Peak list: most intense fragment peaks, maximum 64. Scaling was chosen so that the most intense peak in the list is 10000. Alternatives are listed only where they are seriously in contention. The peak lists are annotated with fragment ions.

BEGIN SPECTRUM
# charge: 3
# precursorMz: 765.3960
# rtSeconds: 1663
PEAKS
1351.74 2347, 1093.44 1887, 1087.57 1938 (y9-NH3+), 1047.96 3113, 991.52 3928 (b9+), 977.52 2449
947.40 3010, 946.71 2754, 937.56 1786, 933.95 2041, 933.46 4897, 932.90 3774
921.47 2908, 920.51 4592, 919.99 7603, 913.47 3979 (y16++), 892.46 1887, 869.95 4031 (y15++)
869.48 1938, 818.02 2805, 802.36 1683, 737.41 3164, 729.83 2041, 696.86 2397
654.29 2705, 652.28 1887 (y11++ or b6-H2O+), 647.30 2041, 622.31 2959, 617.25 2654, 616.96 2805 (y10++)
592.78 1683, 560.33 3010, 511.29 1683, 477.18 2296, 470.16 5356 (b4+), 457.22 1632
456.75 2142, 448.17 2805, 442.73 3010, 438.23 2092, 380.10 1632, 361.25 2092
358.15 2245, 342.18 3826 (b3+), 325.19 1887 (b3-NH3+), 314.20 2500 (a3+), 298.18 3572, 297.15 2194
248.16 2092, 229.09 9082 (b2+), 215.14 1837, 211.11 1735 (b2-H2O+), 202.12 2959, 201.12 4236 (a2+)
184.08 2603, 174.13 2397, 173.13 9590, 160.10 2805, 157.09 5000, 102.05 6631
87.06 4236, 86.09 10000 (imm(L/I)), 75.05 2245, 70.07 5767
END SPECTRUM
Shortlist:
* NNLQSLSSFAKYAEHKSLEK (confidence 0.20)
* NGGQLIMASTGSGINGVMAPPPPK (confidence 0.05)
Observed mass: 2293.166 Da

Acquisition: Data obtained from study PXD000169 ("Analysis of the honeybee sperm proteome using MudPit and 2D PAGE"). The sample was sourced from Apis mellifera. Conditions of this sample: material: sperm; time: adult male, 2-3 weeks after emergence; method: MudPIT, strong cation exchange then C18, Agilent QTOF. Proteins were cut into peptides with trypsin. Fragment masses are of low resolution, good to about 0.5 m/z.